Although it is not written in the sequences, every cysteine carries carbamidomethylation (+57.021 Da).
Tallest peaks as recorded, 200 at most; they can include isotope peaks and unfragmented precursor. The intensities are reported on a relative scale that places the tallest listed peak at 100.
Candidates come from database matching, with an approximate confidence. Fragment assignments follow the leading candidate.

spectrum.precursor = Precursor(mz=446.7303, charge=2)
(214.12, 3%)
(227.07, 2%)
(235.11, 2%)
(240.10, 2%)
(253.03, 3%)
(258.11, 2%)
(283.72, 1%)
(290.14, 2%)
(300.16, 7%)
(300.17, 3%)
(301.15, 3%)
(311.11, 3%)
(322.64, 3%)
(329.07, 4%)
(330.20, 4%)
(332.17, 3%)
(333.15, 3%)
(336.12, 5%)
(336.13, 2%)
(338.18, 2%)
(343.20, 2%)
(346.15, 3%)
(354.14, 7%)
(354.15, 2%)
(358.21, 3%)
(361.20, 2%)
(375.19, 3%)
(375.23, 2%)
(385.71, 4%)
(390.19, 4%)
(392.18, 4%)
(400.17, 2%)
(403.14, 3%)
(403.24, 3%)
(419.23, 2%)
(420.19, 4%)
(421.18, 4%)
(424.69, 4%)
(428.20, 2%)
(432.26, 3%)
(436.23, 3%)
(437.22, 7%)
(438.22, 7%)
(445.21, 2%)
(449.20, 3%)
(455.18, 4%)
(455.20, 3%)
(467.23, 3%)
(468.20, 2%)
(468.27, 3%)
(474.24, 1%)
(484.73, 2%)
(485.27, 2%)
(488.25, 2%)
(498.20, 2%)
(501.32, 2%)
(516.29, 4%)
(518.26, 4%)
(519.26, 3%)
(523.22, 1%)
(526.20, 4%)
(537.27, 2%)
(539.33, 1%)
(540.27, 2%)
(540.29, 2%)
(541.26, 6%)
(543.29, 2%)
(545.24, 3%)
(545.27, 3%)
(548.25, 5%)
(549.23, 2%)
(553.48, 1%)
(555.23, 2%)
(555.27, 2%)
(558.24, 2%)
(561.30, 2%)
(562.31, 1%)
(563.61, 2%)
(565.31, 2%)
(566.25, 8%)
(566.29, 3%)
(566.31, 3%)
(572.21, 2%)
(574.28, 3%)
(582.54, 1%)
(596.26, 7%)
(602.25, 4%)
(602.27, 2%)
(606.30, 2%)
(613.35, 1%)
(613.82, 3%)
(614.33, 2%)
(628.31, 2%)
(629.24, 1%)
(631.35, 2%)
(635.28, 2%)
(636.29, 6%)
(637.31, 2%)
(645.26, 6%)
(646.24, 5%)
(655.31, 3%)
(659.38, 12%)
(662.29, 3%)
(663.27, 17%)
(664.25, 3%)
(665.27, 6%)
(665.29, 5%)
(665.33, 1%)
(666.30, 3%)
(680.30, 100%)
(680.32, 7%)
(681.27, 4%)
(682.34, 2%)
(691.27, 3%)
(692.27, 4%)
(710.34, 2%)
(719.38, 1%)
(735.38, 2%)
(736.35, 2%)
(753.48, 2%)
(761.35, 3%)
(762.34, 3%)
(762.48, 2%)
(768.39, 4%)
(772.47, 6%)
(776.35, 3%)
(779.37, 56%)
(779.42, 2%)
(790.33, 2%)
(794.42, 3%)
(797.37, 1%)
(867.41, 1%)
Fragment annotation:
- 290.14: y2 +DR
- 437.22: y3 +F
- 566.25: y4 +E
- 680.30: y5 +N
- 779.37: y6 +V
- 390.19: y6(2+)
- 420.19: y3-NH3
- 548.25: y4-H2O
- 549.23: y4-NH3
- 662.29: y5-H2O
- 663.27: y5-NH3
- 761.35: y6-H2O
- 762.34: y6-NH3
- 438.22: precursor-NH3(2+)
Best candidate: LVNEFDR
Probability correct: 99%
Molecular formula: C39H61N11O13
Precursor mass error: +1.1 ppm
Taxon: Brucella abortus
Precursor neutral mass: 891.446 Da
Stretches of unproven order: D6-R7
Probable co-eluting peptide: QGFEGSLR, charge 2, m/z 447.22; its peaks: b3 333.15, y3 375.23, y4 432.26, y5 561.30

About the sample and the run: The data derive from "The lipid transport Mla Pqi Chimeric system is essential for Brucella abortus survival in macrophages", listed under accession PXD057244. Species sampled: Brucella abortus. Sample conditions: material: cell lysate; extract: Strep-tag affinity pull-down of MpcA (MagStrep XT beads). Proteolysis: trypsin. Spectra from timsTOF Pro.